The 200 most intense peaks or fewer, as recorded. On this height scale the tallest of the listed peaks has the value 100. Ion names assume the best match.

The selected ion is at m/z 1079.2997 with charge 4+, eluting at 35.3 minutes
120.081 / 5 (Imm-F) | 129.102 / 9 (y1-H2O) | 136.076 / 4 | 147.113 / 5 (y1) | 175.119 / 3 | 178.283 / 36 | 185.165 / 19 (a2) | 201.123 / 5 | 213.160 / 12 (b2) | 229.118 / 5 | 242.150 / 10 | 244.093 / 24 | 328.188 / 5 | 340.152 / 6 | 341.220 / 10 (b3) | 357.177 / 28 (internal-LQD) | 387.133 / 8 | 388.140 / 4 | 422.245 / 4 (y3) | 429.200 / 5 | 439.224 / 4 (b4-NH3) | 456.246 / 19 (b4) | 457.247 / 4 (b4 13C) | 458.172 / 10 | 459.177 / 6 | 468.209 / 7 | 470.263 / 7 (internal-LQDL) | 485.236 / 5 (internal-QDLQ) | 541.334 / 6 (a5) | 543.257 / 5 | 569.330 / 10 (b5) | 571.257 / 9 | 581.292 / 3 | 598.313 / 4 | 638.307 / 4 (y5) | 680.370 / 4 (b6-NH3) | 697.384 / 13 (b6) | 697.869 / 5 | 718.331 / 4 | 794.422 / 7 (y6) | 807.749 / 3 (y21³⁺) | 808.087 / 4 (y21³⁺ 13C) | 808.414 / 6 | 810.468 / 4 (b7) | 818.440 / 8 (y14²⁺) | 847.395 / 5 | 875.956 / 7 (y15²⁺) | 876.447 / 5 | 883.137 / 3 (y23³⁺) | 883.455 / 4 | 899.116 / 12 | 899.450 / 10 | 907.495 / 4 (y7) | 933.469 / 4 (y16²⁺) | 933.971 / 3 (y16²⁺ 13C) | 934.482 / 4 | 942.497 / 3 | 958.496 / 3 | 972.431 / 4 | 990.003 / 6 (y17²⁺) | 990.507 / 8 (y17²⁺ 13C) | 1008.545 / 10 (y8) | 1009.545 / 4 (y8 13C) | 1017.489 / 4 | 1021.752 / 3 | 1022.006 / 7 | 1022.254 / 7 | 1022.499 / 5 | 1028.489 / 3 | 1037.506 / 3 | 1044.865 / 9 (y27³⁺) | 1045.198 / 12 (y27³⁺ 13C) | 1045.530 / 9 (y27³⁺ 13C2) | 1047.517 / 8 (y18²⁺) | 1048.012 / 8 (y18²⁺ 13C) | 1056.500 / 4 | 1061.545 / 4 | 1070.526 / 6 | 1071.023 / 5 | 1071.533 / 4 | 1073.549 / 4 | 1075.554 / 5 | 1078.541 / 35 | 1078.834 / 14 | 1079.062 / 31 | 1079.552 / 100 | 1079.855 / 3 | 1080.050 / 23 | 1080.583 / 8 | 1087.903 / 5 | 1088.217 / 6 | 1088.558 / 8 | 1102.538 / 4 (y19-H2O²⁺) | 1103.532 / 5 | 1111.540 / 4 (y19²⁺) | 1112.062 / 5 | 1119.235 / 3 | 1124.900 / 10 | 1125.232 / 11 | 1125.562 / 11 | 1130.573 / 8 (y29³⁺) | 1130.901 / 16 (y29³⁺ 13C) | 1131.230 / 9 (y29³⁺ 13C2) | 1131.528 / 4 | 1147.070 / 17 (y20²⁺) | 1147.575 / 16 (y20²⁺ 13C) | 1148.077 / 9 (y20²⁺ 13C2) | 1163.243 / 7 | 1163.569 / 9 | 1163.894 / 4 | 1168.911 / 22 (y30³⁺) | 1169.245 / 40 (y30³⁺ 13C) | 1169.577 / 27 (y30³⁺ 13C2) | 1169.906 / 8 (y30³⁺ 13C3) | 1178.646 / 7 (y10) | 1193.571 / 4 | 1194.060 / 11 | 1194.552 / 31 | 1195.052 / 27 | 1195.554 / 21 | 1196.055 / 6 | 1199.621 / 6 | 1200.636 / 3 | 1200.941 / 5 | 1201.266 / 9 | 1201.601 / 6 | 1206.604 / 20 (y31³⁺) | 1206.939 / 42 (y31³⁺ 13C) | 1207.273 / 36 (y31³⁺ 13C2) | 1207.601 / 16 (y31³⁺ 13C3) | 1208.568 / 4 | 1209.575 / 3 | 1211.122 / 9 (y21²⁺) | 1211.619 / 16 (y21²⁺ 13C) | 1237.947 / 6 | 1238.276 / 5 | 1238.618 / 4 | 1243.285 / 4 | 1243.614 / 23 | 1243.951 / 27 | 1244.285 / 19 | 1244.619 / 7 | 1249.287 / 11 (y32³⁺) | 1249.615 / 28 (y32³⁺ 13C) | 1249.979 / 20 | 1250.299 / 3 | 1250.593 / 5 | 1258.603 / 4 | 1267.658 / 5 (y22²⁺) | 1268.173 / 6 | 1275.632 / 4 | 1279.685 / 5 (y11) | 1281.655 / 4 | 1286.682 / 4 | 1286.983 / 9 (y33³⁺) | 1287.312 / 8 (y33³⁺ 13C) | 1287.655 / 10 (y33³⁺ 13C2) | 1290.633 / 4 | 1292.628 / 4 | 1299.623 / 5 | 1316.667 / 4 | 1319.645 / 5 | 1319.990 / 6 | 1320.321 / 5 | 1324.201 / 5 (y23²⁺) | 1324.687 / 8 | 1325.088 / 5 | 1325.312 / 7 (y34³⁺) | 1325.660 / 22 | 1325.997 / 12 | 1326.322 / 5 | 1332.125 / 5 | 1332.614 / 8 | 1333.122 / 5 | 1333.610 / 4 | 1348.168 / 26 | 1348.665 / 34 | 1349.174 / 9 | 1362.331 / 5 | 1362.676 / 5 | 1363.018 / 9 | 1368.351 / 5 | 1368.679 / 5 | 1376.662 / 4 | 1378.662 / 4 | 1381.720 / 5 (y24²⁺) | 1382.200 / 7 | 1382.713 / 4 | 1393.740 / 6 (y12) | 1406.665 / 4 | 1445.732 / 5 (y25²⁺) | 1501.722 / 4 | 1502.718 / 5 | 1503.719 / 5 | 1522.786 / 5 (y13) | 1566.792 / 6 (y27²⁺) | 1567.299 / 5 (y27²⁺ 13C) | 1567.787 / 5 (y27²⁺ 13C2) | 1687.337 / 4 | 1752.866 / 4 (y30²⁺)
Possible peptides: {"VLQDLQLDQENQQDLLKAQDLDDLENTVATLRSEFQK": "99%"}
Theoretical neutral mass: 4313.1663 Da
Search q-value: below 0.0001
Protein: Leucine zipper transcription factor-like protein 1 (Lztfl1, Q9JHQ5)
Protein positions: 188-224
Neutral mass: 4313.170 Da
Order not fixed by the main ion series: V1-L2, Q9-E10, N11-Q12, V28-A29, S33-E34, F35-Q36

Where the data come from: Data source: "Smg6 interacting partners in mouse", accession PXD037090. Sampled organism(s): Mus musculus. Sample conditions: material: chromatoid body from testis; genotype: Smg6 germ-cell conditional knockout (Ngn3-Cre); extract: DDX4 immunoprecipitation (chromatoid body isolation). Digestion was done with trypsin. Precursors were fragmented using HCD; instrument: LTQ Orbitrap Elite.